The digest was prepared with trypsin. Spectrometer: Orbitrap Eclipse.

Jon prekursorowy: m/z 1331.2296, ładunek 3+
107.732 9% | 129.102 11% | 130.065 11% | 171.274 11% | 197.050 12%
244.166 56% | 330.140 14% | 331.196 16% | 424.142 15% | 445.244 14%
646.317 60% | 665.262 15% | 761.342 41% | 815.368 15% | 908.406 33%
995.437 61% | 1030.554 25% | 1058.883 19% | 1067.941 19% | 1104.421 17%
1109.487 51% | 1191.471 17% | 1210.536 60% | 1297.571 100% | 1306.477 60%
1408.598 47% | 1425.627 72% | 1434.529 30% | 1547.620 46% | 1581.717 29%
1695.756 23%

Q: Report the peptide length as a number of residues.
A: Peptide length = 37 residues.

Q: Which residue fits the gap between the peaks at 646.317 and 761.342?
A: gap=115.025; residue=aspartate (D); residue mass=115.027

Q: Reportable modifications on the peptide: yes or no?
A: None.

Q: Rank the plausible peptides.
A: SSGEDGGEDRNSDQLQESNQYNGVQSTNSFDSNNSPK
Match confidence: 99%
Lower-ranked matches: -

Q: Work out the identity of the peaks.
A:
mz,ion
129.102,y1-18
244.166,y2
330.140,internal SNQ
331.196,y3
445.244,y4
646.317,y6
761.342,y7
908.406,y8
995.437,y9
1104.421,b11
1109.487,y10
1210.536,y11
1297.571,y12
1306.477,b13
1408.598,y13-17
1425.627,y13
1434.529,b14
1547.620,b15
1581.717,y15
1695.756,y16

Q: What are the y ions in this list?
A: y2, y3, y4, y6, y7, y8, y9, y10, y11, y12, y13, y15 and y16.

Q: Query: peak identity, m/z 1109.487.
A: m/z 1109.487 corresponds to y10, i.e. the last 10 residues (NSFDSNNSPK), charge 1+.

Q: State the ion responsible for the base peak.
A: m/z 1297.571: y12, the last 12 residues (STNSFDSNNSPK), charge 1+.

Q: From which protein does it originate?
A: Rho termination factor-like N-terminal domain-containing protein (KIW84_061499, A0A9D5A4I8, Pisum sativum), residues 188 to 224.